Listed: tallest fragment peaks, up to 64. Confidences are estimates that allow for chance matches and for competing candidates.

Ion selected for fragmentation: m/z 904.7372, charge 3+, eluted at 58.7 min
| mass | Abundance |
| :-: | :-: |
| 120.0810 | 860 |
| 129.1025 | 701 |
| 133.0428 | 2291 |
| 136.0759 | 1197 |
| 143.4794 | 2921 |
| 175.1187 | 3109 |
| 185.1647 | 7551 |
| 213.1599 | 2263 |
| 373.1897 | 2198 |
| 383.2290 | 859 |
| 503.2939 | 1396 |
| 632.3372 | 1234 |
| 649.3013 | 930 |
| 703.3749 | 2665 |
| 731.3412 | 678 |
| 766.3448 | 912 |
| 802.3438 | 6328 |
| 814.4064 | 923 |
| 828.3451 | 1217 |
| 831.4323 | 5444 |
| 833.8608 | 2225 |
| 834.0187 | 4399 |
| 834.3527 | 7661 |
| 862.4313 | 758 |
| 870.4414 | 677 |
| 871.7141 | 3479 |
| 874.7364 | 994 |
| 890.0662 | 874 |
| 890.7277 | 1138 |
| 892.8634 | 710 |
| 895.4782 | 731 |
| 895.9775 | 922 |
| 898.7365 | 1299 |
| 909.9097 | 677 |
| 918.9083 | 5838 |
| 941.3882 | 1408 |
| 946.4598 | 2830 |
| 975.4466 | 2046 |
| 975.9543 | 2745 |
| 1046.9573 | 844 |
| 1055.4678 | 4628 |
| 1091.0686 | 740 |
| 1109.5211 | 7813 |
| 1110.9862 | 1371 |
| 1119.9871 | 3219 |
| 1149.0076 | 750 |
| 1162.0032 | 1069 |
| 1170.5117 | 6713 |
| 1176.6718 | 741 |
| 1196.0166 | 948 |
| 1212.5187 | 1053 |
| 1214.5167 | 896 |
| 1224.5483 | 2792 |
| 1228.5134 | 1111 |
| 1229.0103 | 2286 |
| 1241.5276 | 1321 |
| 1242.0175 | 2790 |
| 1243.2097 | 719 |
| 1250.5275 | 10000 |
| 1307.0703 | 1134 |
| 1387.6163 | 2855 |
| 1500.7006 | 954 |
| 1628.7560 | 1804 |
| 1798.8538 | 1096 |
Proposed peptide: none found
Measured neutral mass: 2711.190 Da

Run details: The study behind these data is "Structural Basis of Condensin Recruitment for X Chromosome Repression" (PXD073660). Source species: Caenorhabditis elegans. The peptides come from proteins digested with trypsin. Tandem mass spectra were obtained on Orbitrap Ascend.